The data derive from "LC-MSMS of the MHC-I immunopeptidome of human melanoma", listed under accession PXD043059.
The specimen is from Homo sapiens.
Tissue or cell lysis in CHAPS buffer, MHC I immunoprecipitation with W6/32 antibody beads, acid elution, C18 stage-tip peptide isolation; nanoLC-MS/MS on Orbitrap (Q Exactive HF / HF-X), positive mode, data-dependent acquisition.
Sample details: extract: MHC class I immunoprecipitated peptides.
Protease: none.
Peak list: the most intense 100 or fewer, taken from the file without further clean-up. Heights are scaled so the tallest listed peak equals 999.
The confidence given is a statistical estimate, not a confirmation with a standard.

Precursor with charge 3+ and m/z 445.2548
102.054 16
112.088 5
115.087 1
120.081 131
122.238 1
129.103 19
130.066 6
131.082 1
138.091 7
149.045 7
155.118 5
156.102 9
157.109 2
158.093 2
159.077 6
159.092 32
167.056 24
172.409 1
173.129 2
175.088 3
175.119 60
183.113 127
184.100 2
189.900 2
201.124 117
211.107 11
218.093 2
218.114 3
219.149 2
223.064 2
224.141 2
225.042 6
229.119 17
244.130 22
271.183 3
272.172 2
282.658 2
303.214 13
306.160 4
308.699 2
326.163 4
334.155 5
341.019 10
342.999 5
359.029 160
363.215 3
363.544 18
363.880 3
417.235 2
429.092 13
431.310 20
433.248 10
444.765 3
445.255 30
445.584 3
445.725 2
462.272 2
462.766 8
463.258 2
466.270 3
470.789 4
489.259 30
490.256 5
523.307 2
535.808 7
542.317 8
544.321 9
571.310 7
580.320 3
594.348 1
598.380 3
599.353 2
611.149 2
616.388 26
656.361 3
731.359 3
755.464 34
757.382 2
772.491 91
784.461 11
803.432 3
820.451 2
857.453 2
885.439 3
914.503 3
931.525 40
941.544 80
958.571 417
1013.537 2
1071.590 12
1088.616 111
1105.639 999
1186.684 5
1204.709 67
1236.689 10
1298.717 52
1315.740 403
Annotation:
175.12 → y1
303.21 → y2
431.31 → y3
616.39 → y5
308.70 → y5++
772.49 → y6
958.57 → y7
1105.64 → y8
1204.71 → y9
229.12 → b2
580.32 → b9++
157.11 → y1-H2O
158.09 → y1-NH3
755.46 → y6-NH3
941.54 → y7-NH3
1088.62 → y8-NH3
594.35 → y9-NH3++
211.11 → b2-H2O
757.38 → b6-H2O
885.44 → b7-H2O
1013.54 → b8-H2O
102.05 → a1
201.12 → a2
445.26 → precursor+++
306.16 → int. FW-CO
334.16 → int. FW
490.26 → int. FWR
112.09 → imm R-NH3
120.08 → imm F
159.09 → imm W
Top hit: EVFWRGQKKR
Estimated probability: 99%
Modifications: none
Matched intensity: 67%
Bond coverage: 8 of 9
Source protein: Kinesin-like protein KIF23 (KIF23, Q02241)
Location: 278-287
Organism: Homo sapiens
Precursor neutral mass: 1332.743 Da
Order not shown by the fragments: G6-Q7